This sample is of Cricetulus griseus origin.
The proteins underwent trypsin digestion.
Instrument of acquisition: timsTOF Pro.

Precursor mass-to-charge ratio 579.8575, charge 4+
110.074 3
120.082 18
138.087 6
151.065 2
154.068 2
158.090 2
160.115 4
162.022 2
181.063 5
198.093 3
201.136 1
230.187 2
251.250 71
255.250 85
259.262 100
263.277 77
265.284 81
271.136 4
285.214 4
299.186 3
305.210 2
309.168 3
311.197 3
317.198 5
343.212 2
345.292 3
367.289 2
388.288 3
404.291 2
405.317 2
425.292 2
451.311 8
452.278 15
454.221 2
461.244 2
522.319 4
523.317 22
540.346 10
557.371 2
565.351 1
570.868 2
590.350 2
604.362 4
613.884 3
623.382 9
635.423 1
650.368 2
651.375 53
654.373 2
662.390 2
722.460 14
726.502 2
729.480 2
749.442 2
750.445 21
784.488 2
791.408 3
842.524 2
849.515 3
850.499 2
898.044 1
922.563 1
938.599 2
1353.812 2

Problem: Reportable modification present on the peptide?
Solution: Yes, a TMTpro tag on the N-terminus, a TMTpro tag on K11 and a TMTpro tag on K12.

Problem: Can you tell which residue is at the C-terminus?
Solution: Lysine, i.e. K.

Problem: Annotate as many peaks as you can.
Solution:
451.311: y1
613.884: y5 2+
452.278: b1
523.317: b2
651.375: b3
750.445: b4
849.515: b5
623.382: a3
120.082: imm(F)
305.210: cleaved tag

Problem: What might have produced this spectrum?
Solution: (tmtpro)-FAQVVLQDLDK(tmtpro)K(tmtpro) (99%)

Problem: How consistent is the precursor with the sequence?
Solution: Against the calculated m/z of 579.8581, the error is -1.1 ppm.